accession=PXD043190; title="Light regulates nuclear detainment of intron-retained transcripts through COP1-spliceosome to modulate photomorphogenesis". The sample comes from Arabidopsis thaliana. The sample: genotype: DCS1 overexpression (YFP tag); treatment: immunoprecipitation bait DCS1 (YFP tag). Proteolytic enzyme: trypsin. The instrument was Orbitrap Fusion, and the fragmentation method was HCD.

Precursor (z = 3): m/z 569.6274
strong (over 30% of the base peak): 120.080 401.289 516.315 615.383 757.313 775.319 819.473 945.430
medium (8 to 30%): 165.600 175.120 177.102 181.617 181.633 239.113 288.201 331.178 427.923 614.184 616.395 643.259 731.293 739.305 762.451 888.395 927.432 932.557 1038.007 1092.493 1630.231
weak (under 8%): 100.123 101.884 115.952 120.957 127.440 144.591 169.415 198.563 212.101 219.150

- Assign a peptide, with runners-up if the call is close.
  EGDRESTLGFVDLLR
Posterior probability: 99%
Not ruled out: none close

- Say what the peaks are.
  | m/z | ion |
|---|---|
| 175.120 | y1 |
| 288.201 | y2 |
| 401.289 | y3 |
| 516.315 | y4 |
| 615.383 | y5 |
| 762.451 | y6 |
| 819.473 | y7 |
| 932.557 | y8 |
| 775.319 | b7 |
| 888.395 | b8 |
| 945.430 | b9 |
| 1092.493 | b10 |
| 757.313 | b7-H2O |
| 927.432 | b9-H2O |
| 120.080 | imm F |

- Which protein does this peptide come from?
  Ribulose bisphosphate carboxylase large chain (rbcL, O03042), residues 336 to 350.